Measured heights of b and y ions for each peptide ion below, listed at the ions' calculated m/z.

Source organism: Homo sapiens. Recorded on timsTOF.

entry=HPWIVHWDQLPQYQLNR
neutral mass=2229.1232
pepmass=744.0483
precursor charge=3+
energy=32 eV
MZ|I(rel)|annotation
235.12|86|b2
289.16|56|y2
459.74|95|y7²⁺
530.30|32|y4
534.28|44|b4
536.26|100|b8²⁺
600.29|17|b9²⁺
633.35|48|b5
656.83|90|b10²⁺
693.37|35|y5
730.87|45|y11²⁺
770.41|33|b6
799.40|53|y12²⁺
821.43|28|y6
848.93|60|y13²⁺
918.48|75|y7
956.49|15|b7
998.51|34|y15²⁺
1031.56|29|y8
1047.04|24|y16²⁺
1071.52|45|b8
1274.65|25|y10
1312.66|21|b10
//

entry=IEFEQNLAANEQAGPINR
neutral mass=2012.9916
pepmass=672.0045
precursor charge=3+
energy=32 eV
MZ|I(rel)|annotation
289.16|61|y2
499.30|77|y4
519.24|41|b4
556.32|100|y5
627.33|38|y12²⁺
627.36|50|y6
647.30|31|b5
748.38|58|y14²⁺
755.42|72|y7
761.35|51|b6
874.43|40|b7
884.46|46|y8
886.44|59|y16²⁺
945.47|56|b8
998.50|22|y9
1016.50|48|b9
1069.54|59|y10
//

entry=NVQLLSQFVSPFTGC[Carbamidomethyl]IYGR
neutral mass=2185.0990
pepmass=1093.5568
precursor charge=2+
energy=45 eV
MZ|I(rel)|annotation
232.14|50|y2
342.18|85|b3
395.20|75|y3
455.26|100|b4
508.29|85|y4
568.35|97|b5
655.38|27|b6
668.32|62|y5
725.34|33|y6
783.44|39|b7
826.39|43|y7
930.50|47|b8
1029.57|67|b9
1070.51|65|y9
1116.60|45|b10
1157.54|45|y10
1256.61|64|y11
1360.73|25|b12
1403.68|49|y12
1461.77|16|b13
1531.74|10|y13
1618.77|16|y14
//

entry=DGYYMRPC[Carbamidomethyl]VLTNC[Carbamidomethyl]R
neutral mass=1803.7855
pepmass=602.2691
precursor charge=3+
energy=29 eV
MZ|I(rel)|annotation
336.12|66|b3
510.24|77|y8²⁺
550.24|25|y4
571.74|52|b9²⁺
588.29|63|y9²⁺
630.22|25|b5
653.81|36|y10²⁺
663.32|55|y5
735.34|34|y11²⁺
735.83|100|b12²⁺
786.32|78|b6
816.88|58|y12²⁺
1019.48|25|y8
1043.41|53|b8
//

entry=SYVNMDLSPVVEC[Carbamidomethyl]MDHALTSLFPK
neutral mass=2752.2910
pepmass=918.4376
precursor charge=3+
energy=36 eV
MZ|I(rel)|annotation
251.10|62|b2
464.21|64|b4
595.25|100|b5
910.40|37|b8
922.46|42|y16²⁺
965.97|28|y17²⁺
1080.03|76|y19²⁺
1106.52|85|b10
1128.60|36|y10
1145.55|43|y20²⁺
1202.57|42|y21²⁺
//

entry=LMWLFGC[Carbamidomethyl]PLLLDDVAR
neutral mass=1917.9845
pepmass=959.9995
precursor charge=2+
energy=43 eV
MZ|I(rel)|annotation
245.13|19|b2
246.16|43|y2
345.22|22|y3
431.21|60|b3
460.25|43|y4
544.30|68|b4
575.28|58|y5
688.36|55|y6
691.36|78|b5
748.39|59|b6
801.45|31|y7
908.42|18|b7
914.53|43|y8
1011.58|100|y9
1118.55|13|b9
1171.61|39|y10
1228.64|72|y11
1231.64|45|b10
1375.70|59|y12
1459.75|16|b12
1488.79|17|y13
1674.87|46|y14
//

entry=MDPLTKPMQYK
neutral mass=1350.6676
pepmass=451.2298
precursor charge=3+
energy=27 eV
MZ|I(rel)|annotation
310.18|37|y2
333.67|38|y5²⁺
397.72|38|y6²⁺
448.24|55|y7²⁺
504.78|68|y8²⁺
553.31|44|y9²⁺
569.28|40|y4
610.82|31|y10²⁺
666.33|100|y5
794.42|57|y6
895.47|11|y7
1008.55|14|y8
//

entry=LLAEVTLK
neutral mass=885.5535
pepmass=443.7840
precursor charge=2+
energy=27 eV
MZ|I(rel)|annotation
260.20|16|y2
298.21|10|b3
361.24|16|y3
460.31|8|y4
589.36|35|y5
627.37|7|b6
660.39|100|y6
773.48|56|y7
//

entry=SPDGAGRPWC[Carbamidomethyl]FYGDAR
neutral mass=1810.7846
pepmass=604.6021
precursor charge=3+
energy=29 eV
MZ|I(rel)|annotation
246.16|66|y2
581.27|70|y5
664.30|62|y10²⁺
692.81|100|y11²⁺
728.33|34|y12²⁺
728.34|30|y6
756.84|58|y13²⁺
814.36|41|y14²⁺
888.37|40|y7
1231.53|41|b11
//

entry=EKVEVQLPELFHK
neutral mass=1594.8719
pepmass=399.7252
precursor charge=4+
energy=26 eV
MZ|I(rel)|annotation
357.21|88|b3
385.71|92|y6²⁺
431.24|73|y3
486.26|35|b4
544.32|100|y4
585.32|43|b5
673.37|49|y5
770.42|55|y6
//

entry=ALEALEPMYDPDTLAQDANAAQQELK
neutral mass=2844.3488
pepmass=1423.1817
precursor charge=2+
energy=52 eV
MZ|I(rel)|annotation
385.21|28|b4
498.29|44|b5
517.30|49|y4
627.33|100|b6
645.36|44|y5
716.39|32|y6
787.43|46|y7
855.43|27|b8
901.47|21|y8
972.51|21|y9
1018.49|31|b9
1087.54|29|y10
1133.52|47|b10
1215.60|33|y11
1286.63|15|y12
1559.73|45|b14
//